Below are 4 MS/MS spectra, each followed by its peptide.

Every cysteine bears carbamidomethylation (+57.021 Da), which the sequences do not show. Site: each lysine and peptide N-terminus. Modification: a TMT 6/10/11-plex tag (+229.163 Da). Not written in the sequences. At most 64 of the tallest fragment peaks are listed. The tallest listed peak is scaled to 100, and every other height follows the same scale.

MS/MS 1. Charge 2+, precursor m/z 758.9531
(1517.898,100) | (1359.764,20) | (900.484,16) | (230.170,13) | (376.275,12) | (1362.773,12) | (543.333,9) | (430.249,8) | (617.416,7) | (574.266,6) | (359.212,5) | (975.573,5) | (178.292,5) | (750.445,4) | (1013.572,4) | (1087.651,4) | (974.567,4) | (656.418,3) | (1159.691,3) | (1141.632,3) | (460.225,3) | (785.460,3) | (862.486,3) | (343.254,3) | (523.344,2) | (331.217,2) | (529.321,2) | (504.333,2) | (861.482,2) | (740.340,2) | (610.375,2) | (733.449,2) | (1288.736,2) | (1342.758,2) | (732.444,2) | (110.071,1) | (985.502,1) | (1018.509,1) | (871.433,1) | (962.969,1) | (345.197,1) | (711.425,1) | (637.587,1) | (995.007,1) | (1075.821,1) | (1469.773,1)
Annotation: y_1 +K = 376.275 | y_2 +Q = 504.333 | y_3 +L = 617.416 | y_4 +D = 732.444 | y_5 +E = 861.482 | y_6 +L = 974.567 | y_7 +I = 1087.651 | b_1 +E = 359.212 | b_2 +A = 430.249 | b_3 +I = 543.333 | b_4 +L = 656.418 | b_5 +E = 785.460 | b_6 +D = 900.484 | b_7 +L = 1013.572 | b_8 +Q = 1141.632 | a_1 = 331.217 | p-NH3^2+ = 750.445 | whole tag = 230.170
Peptide: EAILEDLQK
Certainty: very high, 99%
Cleavages seen: 8 of 8 | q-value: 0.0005

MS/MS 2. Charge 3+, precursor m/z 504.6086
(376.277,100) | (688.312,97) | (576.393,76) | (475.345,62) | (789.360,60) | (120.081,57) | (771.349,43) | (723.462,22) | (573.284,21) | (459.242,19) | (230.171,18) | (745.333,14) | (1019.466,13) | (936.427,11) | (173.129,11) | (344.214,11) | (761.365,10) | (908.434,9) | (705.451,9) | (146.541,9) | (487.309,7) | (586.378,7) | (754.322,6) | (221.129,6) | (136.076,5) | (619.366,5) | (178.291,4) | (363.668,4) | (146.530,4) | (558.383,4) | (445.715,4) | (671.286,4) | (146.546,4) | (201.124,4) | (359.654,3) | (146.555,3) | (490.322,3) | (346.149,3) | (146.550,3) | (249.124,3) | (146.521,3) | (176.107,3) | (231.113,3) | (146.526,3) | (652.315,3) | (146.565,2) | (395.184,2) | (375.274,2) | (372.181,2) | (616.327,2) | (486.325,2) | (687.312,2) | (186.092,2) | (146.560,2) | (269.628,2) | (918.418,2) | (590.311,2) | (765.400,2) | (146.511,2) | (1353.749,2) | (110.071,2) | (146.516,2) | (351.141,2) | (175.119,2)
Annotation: y_1 +K = 376.277 | y_2 +V = 475.345 | y_3 +T = 576.393 | y_4 +F = 723.462 | b_1 +N = 344.214 | b_2 +D = 459.242 | b_3 +N = 573.284 | b_4 +D = 688.312 | b_5 +T = 789.360 | b_6 +F = 936.427 | y_3-H2O = 558.383 | y_4-H2O = 705.451 | b_4-NH3 = 671.286 | b_5-H2O = 771.349 | b_6-H2O = 918.418 | b_7-H2O = 1019.466 | a_5 = 761.365 | a_6 = 908.434 | internal TV-CO = 173.129 | internal TV = 201.124 | internal TF-CO = 221.129 | internal TF-H2O = 231.113 | internal TF = 249.124 | Imm-F = 120.081 | whole tag = 230.171
Peptide: NDNDTFTVK
Certainty: very high, 99%
Cleavages seen: 8 of 8 | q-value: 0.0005

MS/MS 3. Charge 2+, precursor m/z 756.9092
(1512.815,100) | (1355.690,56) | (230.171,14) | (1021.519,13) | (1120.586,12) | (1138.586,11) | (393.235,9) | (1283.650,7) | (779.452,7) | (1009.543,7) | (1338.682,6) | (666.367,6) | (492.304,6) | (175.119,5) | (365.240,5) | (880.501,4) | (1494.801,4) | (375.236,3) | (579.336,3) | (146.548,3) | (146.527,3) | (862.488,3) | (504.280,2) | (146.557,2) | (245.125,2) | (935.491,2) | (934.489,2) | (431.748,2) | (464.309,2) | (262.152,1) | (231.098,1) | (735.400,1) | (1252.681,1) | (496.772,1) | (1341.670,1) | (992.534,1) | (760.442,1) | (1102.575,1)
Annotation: y_1 +R = 175.119 | y_2 +S = 262.152 | y_3 +I = 375.236 | y_4 +E = 504.280 | y_8 = 934.489 | y_9 +S = 1021.519 | y_10 +V = 1120.586 | b_1 +Y = 393.235 | b_2 +V = 492.304 | b_3 +S = 579.336 | b_4 +S = 666.367 | b_5 +L = 779.452 | b_6 +T = 880.501 | b_7 +E = 1009.543 | b_8 +E = 1138.586 | y_2-NH3 = 245.125 | y_10-H2O = 1102.575 | b_6-H2O = 862.488 | a_1 = 365.240 | a_2 = 464.309 | p = 1512.815 | whole tag = 230.171 | y_8 isotope = 935.491
Peptide: YVSSLTEEISR
Certainty: very high, 99%
Cleavages seen: 10 of 10 | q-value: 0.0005

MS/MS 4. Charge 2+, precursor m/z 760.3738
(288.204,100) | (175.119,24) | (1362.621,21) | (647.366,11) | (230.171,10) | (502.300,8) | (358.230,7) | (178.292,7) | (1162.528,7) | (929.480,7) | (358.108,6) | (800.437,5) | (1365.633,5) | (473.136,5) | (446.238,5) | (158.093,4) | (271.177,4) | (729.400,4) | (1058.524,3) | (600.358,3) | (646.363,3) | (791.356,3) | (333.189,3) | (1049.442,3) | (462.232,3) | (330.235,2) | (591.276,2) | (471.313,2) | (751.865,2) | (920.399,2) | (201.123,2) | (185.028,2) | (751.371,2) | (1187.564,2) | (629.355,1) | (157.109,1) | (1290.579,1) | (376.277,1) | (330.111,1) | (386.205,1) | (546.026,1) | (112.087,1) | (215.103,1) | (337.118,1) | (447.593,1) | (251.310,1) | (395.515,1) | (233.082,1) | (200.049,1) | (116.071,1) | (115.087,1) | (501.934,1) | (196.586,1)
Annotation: y_1 +R = 175.119 | y_3 +AS = 333.189 | y_4 +E = 462.232 | y_5 +E = 591.276 | y_7 +AE = 791.356 | y_8 +E = 920.399 | y_9 +E = 1049.442 | y_10 +L = 1162.528 | b_1 +Q = 358.230 | b_2 +L = 471.313 | b_3 +E = 600.358 | b_4 +E = 729.400 | b_5 +A = 800.437 | b_6 +E = 929.480 | b_7 +E = 1058.524 | b_8 +E = 1187.564 | y_1-H2O = 157.109 | y_1-NH3 = 158.093 | a_1 = 330.235 | p-H2O^2+ = 751.371 | p-NH3^2+ = 751.865 | Imm-R-NH3 = 112.087 | whole tag = 230.171
Peptide: QLEEAEEEASR
Certainty: very high, 99%
Cleavages seen: 9 of 10 | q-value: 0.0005

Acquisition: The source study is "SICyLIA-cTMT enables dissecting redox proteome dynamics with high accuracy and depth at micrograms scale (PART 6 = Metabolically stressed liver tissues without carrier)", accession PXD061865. The origin of the sample is Mus musculus. Liver lysed in SDS buffer with light IAA; reversible oxidations reduced with DTT and alkylated with heavy IAA; TCA precipitation, Lys-C/trypsin digestion, TMT labelling, high-pH reverse-phase fractionation, nano-LC-MS/MS on Orbitrap Fusion Lumos; MaxQuant. Recorded for this sample: strain: C57BL/6J background; material: liver; tmt channels: wild type and ob/ob mouse livers. Enzyme: trypsin. Measured on Orbitrap Fusion Lumos. Where isotope peaks gave a fragment's charge, it was converted to its singly charged m/z.